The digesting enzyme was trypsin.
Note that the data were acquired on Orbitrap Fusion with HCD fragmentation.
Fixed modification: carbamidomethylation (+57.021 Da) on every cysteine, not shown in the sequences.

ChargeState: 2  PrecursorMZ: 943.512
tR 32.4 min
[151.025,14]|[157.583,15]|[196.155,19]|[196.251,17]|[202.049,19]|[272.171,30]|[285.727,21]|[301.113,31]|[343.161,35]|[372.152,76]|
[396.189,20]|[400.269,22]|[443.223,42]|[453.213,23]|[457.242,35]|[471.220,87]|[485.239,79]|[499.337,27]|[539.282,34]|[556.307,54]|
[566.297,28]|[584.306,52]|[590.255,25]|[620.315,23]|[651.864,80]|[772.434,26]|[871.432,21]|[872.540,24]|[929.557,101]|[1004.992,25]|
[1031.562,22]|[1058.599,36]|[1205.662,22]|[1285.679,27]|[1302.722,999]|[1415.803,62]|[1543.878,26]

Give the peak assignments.
* 272.17 = y2
* 400.27 = y3
* 499.34 = y4
* 872.54 = y7
* 929.56 = y8
* 1058.60 = y9
* 1205.66 = y10
* 1302.72 = y11
* 651.86 = y11++
* 1415.80 = y12
* 1543.88 = y14
* 772.43 = y14++
* 343.16 = b4
* 471.22 = b6
* 584.31 = b7
* 1285.68 = y11-NH3
* 453.21 = b6-H2O
* 566.30 = b7-H2O
* 443.22 = a6
* 556.31 = a7
* 301.11 = int AGDG

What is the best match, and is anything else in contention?
VAGDGAIPFEGPYIVKPR
Confidence: near certain, 99%
Alternatives: none

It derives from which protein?
D-alanine--D-alanine ligase (ddl, A0A0D8FRK4), residues 157 to 174.

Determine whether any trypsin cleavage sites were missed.
None present.

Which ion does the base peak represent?
m/z 1302.722 is assigned as y11, that is, the last 11 residues (PFEGPYIVKPR), charge 1+.

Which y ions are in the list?
y2, y3, y4, y7, y8, y9, y10, y11, y12 and y14.